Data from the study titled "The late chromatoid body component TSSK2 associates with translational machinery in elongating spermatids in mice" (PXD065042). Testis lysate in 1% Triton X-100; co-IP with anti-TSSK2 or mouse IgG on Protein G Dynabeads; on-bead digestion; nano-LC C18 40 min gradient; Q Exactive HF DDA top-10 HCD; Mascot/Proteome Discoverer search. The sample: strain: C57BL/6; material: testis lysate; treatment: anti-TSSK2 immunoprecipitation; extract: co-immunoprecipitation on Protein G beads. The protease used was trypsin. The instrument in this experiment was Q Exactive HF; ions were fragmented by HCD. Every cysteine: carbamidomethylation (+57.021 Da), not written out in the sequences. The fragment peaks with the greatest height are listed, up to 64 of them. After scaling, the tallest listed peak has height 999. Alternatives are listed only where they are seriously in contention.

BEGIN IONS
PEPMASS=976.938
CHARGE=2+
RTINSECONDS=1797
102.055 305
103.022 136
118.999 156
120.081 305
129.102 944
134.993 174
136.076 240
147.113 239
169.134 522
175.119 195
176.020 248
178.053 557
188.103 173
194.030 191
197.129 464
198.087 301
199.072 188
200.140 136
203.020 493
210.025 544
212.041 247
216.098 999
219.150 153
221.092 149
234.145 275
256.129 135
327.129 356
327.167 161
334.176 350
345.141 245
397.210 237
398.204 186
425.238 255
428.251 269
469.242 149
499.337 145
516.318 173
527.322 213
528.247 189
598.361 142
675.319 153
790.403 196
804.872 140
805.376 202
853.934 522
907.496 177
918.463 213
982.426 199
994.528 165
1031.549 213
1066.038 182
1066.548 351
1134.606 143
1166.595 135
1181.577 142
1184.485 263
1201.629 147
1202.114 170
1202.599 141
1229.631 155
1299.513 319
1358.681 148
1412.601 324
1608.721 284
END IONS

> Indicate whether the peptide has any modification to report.
No, none to report.

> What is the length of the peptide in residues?
17 residues long.

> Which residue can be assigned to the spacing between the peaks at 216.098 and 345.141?
A gap of 129.043 fits glutamate (E), residue mass 129.043.

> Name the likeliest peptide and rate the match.
- NTEPVLDSDGSYFMYSK (0.99)

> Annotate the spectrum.
102.055 [E immonium]; 120.081 [F immonium]; 129.102 [y1-H2O]; 136.076 [Y immonium]; 147.113 [y1]; 188.103 [a2]; 198.087 [b2-H2O]; 199.072 [b2-NH3]; 216.098 [b2]; 234.145 [y2]; 327.129 [b3-H2O]; 345.141 [b3]; 397.210 [y3]; 425.238 [int(PVLD)]; 528.247 [y4]; 675.319 [y5]; 804.872 [y14^2]; 805.376 [y14^2 isotope]; 982.426 [y8]; 1184.485 [y10]; 1299.513 [y11]; 1412.601 [y12]; 1608.721 [y14]
Likely also present: LAKDVASLGSQLQDTQELLQEETRQK (3+, m/z 976.85): 428.251 [b4]; 527.322 [b5]; 790.403 [y6]; 918.463 [y7]; 1031.549 [y8]